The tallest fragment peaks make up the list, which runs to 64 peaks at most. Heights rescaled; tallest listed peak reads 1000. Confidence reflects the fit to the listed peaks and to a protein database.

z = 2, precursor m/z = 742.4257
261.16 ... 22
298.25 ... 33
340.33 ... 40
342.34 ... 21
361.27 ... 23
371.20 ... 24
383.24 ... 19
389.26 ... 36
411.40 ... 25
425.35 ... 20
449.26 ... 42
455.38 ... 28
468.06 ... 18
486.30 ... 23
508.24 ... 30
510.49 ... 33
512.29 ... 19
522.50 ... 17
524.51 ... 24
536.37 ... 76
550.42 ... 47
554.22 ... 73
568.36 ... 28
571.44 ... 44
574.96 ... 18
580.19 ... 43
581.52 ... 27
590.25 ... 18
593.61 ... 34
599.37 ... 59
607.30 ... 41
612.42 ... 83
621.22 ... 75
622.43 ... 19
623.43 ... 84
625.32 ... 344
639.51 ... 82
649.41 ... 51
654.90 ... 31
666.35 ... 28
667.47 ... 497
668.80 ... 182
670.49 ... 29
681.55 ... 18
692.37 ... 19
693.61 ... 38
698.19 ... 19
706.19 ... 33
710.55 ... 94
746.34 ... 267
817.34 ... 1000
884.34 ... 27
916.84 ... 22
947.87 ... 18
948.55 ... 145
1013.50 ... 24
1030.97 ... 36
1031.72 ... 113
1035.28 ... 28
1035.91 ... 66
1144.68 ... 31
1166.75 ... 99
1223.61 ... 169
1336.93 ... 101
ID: LLLLDVAPLSMGIE
How sure: 0.99
Next best: none
Formula: C68H118N14O20S
Protein's organism: Schizosaccharomyces pombe
Termini: one end was not made by the enzyme
Residues the ladder does not order: P8-L9
Fragment assignments: 261.16 -> y2, 449.26 -> y4, 536.37 -> y5, 746.34 -> y7, 817.34 -> y8, 1031.72 -> y10, 1144.68 -> y11, 340.33 -> b3, 568.36 -> b5, 667.47 -> b6, 948.55 -> b9, 1166.75 -> b11, 1223.61 -> b12, 1336.93 -> b13, 1013.50 -> y10-H2O, 550.42 -> b5-H2O, 639.51 -> a6, 710.55 -> a7

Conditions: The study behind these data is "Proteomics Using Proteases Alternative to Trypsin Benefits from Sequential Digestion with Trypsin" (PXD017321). Sample organism: Schizosaccharomyces pombe OY26. The sample: strain: oy26; material: whole cell lysate; extract: in-gel digest with GluC. Digestion was done with Glu-C. Precursors were fragmented using CID; instrument: LTQ Orbitrap Elite. Fragments were measured at unit resolution, so match them within 0.5 m/z.